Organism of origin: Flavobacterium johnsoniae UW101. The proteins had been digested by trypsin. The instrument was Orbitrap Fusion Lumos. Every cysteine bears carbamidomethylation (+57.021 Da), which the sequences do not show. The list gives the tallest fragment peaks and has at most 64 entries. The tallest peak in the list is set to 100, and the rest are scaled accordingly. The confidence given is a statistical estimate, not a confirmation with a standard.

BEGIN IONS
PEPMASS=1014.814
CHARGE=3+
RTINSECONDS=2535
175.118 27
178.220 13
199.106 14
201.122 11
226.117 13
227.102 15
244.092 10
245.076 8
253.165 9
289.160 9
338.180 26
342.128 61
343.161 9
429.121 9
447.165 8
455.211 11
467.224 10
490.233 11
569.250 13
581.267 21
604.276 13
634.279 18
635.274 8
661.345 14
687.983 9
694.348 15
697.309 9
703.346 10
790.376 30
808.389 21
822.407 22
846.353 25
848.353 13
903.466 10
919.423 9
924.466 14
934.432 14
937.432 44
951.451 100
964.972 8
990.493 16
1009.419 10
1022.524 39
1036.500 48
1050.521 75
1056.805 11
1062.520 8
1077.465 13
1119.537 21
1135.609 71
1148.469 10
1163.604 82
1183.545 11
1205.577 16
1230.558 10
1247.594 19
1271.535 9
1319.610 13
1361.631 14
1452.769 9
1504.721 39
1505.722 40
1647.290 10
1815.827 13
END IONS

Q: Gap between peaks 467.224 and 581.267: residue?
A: Here the gap is 114.043, a match for asparagine (N) with its residue mass of 114.043.

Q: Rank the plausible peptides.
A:
1) LREFFEEVIPEDINQM[Oxidation]VENLNEYR, probability 0.99

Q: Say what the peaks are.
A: b7 951.451; b9 1163.604; b8 1050.521; a9 1135.609; int(PED) 342.128; y8 1036.500; y7 937.432; b12 13C 1505.722; a8 1022.524; b12 1504.721; y6-18 790.376; y1 175.118; y2 338.180; b6 822.407; y4 581.267; y9-64 1119.537; y6 808.389; y10-64 1247.594; y5 694.348; int(PE) 227.102; int(PE-28) 199.106; b7-17 934.432; y11-64 1361.631; int(PEDIN) 569.250; int(IPED) 455.211; y9 1183.545; int(EN) 244.092; y3 467.224; int(PEDINQ) 697.309; int(DIN) 343.161; b2-17 253.165; y7-18 919.423; int(ED) 245.076

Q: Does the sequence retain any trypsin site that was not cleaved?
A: 1 altogether: after R2.

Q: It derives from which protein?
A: precorrin-2 dehydrogenase (Fjoh_1506, A5FJT8), residues 145 to 168.